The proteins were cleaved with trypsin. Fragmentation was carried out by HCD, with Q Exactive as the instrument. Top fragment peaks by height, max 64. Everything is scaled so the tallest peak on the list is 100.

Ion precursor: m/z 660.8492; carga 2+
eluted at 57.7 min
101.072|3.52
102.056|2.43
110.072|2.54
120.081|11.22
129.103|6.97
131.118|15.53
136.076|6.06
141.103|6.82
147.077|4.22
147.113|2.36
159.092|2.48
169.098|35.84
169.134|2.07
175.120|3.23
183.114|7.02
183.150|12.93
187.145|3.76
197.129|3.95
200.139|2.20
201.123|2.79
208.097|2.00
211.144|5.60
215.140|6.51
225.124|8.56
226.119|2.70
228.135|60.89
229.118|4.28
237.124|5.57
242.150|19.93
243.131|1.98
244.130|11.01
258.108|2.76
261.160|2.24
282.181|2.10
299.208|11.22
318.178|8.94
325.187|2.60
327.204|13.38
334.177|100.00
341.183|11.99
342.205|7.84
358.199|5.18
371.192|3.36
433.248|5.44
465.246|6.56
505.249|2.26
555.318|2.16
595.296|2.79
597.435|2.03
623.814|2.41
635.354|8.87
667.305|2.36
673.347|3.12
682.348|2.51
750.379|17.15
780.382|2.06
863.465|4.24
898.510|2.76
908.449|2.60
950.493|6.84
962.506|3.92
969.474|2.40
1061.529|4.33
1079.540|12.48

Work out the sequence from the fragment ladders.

The precursor has m/z 660.8492 and charge 2+, which gives a neutral mass of 1319.684 Da.

y fragments, read from the C-terminus, starting with one water and one proton (19.018):
y1 147.113: +128.095 = K
y ion 261.160: +114.047 = perhaps N, or G + G
y ion 318.178: +57.018 = G
y ion 465.246: +147.068 = F
y ion 635.354: +170.108 = possibly A + V, or G + L/I
y ion 750.379: +115.025 = perhaps D
y ion 863.465: +113.086 = L/I
y ion 950.493: +87.028 = S
y ion 1079.540: +129.047 = E
The whole peptide (MH+) lies 241.15 above the last y ion, matching possibly L/I + Q

From the N-terminus, the b series, with one proton (1.007) as its origin:
b2 242.150: +241.143 = possibly L/I + Q
b3 371.192: +129.042 = E

From these steps alone: <241.143>ESL<115.025><170.108>FG<114.047>K. I and L are not distinguished.

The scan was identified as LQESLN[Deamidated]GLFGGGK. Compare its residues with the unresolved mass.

241.143 = LQ (calculated 241.143)
115.025 = N[Deamidated] (calculated 115.027)
170.108 = GL (calculated 170.106)
114.047 = GG (calculated 114.043)
The peptide's calculated mass is 1319.672 Da.

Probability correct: 0.99
Fragment assignments:
mz,ion
101.072,Imm-Q
102.056,Imm-E
120.081,Imm-F
129.103,y1-H2O
147.113,y1
225.124,b2-NH3
242.150,b2
244.130,y3-NH3
261.160,y3
318.178,y4
371.192,b3
465.246,y5
595.296,y12-H2O 2+
635.354,y7
750.379,y8
863.465,y9
950.493,y10
1061.529,y11-H2O
1079.540,y11